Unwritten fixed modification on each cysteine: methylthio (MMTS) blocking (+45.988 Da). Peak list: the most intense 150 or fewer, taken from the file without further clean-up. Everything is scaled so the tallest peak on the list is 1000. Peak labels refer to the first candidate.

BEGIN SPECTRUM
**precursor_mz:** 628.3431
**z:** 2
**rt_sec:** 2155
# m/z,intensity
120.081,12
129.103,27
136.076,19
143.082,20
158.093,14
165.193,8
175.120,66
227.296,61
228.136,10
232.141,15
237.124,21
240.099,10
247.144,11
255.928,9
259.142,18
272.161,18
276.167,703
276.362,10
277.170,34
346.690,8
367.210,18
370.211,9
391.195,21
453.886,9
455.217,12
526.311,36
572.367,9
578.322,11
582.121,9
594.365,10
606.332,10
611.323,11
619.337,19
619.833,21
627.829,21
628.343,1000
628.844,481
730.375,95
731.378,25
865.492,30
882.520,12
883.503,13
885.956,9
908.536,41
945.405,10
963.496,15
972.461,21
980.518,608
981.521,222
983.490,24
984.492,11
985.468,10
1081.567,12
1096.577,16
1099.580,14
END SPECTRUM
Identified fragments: 175.120 is y1 +R; 276.167 is y2 +T; 391.195 is y3 +D; 730.375 is y6 +PLE; 143.082 is b2 +AA; 370.211 is b4 +LN; 526.311 is b5 +R; 865.492 is b8 +PLE; 980.518 is b9 +D; 1081.567 is b10 +T; 158.093 is y1-NH3; 259.142 is y2-NH3; 983.490 is y8-NH3; 1096.577 is y9-NH3; 606.332 is b6-NH3; 963.496 is b9-NH3; 619.337 is prec-H2O 2+; 619.833 is prec-NH3 2+; 628.343 is prec 2+; 228.136 is internal LN; 455.217 is internal PLED; 277.170 is y2 isotope; 628.844 is prec 2+ isotope; 731.378 is y6 isotope; 981.521 is b9 isotope; 984.492 is y8-NH3 isotope
Top candidate: AALNRPLEDTR (very strong, 99%)
Mods: none; Elemental formula: C52H90N18O18; Precursor mass error: +2.9 ppm; Share of listed intensity explained: 89%; Cleavages seen: 6 of 10; Measured neutral mass: 1254.672 Da; Specificity: one end was not made by the enzyme

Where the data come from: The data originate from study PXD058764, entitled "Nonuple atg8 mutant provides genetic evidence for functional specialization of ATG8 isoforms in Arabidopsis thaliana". Sample: Arabidopsis thaliana. Recorded for this sample: strain: Col-0; material: seedlings, 7-day-old; extract: streptavidin pull-down of biotinylated proteins, on-bead trypsin digest. Digest: trypsin. MS2 spectra: HCD, acquired on Orbitrap Exploris 480.